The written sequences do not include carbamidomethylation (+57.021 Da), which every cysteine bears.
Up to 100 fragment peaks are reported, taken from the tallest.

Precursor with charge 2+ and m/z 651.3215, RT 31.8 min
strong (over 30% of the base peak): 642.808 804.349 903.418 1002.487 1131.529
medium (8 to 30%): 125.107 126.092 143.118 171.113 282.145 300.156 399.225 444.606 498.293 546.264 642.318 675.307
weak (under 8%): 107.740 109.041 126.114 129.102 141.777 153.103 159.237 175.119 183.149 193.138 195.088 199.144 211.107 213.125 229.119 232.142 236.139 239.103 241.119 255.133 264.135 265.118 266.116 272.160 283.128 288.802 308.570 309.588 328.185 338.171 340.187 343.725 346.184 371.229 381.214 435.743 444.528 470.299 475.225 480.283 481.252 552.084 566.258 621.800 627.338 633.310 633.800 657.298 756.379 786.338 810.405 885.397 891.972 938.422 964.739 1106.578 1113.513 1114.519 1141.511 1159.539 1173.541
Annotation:
y1	175.119
y2	232.142
y3	346.184
y4	475.225
y5	546.264
y6	675.307
y7	804.349
y8	903.418
y9	1002.487
y10	1131.529
b1	171.113
b2	300.156
b3	399.225
b4	498.293
b5	627.338
b6	756.379
y6-H2O	657.298
y7-H2O	786.338
y10-H2O	1113.513
b2-H2O	282.145
b2-NH3	283.128
b3-H2O	381.214
b4-H2O	480.283
a1	143.118
a2	272.160
a3	371.229
a4	470.299
precursor-H2O²⁺	642.318
precursor-NH3²⁺	642.808
internal-VV	199.144
internal-EV-H2O	211.107
internal-EV	229.119
internal-EVV	328.185
y10-H2O 13C	1114.519
Likeliest peptide: (ac)-KEVVEEAENGR
Match confidence: 0.99
Molecular formula: C53H88N16O22; Mass error: +1.9 ppm; Explained intensity: 81%; Cleavages seen: 10 of 10; Source protein: Prothymosin alpha (PTMA, P06454); Position in protein: 21-31; Stretches of unproven order: none

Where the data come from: organism=Homo sapiens. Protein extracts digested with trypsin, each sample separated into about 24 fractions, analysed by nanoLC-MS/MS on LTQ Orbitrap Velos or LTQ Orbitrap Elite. The digesting enzyme was trypsin. Ions fragmented via HCD.